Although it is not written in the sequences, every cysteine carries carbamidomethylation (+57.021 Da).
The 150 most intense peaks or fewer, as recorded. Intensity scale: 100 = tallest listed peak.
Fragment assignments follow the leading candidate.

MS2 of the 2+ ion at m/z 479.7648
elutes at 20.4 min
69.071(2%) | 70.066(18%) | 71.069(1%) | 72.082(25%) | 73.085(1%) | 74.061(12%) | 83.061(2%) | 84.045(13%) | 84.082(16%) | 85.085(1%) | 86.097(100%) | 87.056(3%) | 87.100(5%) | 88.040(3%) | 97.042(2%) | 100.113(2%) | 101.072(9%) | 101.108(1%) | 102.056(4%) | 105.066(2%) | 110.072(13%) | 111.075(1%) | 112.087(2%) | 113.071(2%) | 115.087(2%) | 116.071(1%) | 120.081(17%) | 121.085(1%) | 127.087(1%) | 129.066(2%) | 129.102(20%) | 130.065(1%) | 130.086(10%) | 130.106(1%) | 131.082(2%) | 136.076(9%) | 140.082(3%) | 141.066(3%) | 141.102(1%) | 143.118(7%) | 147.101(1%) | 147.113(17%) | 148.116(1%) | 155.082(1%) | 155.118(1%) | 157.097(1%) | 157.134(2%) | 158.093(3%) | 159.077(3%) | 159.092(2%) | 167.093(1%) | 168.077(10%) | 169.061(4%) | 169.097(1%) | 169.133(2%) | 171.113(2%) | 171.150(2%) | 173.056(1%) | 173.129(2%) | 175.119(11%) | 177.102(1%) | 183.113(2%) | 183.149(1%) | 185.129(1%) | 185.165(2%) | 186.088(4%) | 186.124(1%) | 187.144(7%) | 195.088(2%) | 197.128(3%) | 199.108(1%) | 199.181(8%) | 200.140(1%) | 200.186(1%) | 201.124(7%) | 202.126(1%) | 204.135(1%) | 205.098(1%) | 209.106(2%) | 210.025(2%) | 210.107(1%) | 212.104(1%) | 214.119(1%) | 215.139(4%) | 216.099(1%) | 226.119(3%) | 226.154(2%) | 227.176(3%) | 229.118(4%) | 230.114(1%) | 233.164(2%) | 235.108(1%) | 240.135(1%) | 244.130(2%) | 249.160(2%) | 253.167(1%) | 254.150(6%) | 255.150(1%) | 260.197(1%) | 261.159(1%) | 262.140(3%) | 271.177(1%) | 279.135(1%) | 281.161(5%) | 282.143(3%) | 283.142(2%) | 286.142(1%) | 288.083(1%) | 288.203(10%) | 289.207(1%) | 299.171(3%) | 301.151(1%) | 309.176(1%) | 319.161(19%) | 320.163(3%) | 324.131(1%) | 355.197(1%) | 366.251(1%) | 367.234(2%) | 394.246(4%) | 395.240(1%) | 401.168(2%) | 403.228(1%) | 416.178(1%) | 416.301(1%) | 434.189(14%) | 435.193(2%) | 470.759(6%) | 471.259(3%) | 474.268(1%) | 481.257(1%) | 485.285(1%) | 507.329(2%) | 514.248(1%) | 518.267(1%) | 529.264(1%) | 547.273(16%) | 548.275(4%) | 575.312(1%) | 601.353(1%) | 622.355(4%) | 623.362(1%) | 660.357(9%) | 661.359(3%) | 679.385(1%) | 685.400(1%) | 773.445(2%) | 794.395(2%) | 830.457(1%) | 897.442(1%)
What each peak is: 147.113: y1+ +K, 262.140: y2+ +D, 319.161: y3+ +G, 434.189: y4+ +D, 547.273: y5+ +L, 660.357: y6+ +L, 773.445: y7+ +I, 830.457: y8+ +G, 186.088: b2+ +QG, 299.171: b3+ +I, 129.102: y1-H2O+, 130.086: y1-NH3+, 244.130: y2-H2O+, 301.151: y3-H2O+, 416.178: y4-H2O+, 529.264: y5-H2O+, 168.077: b2-H2O+, 169.061: b2-NH3+, 281.161: b3-H2O+, 282.143: b3-NH3+, 394.246: b4-H2O+, 507.329: b5-H2O+, 622.355: b6-H2O+, 679.385: b7-H2O+, 101.072: a1+, 158.093: a2+, 271.177: a3+, 470.759: precursor-H2O++, 143.118: int(GI-CO), 171.113: int(GI), 173.056: int(DG), 199.181: int(IL-CO), 201.124: int(LD-CO), 227.176: int(IL), 229.118: int(LD), 286.142: int(LDG), 288.083: int(DGD), 401.168: int(LDGD), 84.045: imm Q-NH3, 84.082: imm K-NH3, 86.097: imm L/I, 88.040: imm D, 101.108: imm K, 85.085: imm K-NH3 isotope, 87.100: imm L/I isotope, 130.106: y1-H2O+ isotope, 148.116: y1+ isotope, 200.186: int(IL-CO) isotope, 202.126: int(LD-CO) isotope, 320.163: y3+ isotope, 435.193: y4+ isotope, 471.259: precursor-H2O++ isotope, 548.275: y5+ isotope, 623.362: b6-H2O+ isotope, 661.359: y6+ isotope
ID: QGILLDGDK
Confidence: confident, 99%
Competing matches: none
Mods: none
Intensity explained: 59%
Backbone bonds with an ion: 8 of 8
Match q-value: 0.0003
Species: Homo sapiens
Neutral mass: 957.515 Da
Residues whose order the peaks leave open: none

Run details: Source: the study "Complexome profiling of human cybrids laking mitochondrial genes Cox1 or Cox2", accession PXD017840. Material from Homo sapiens was analysed. Sample details: run type: fraction series; strain: 143B osteosarcoma-derived cybrid; genotype: lacking mitochondrial MT-CO2 (Cox2); extract: blue-native gel slice, in-gel tryptic digest; fraction: 31. Proteins were cut into peptides with trypsin. Acquisition: HCD on Q Exactive.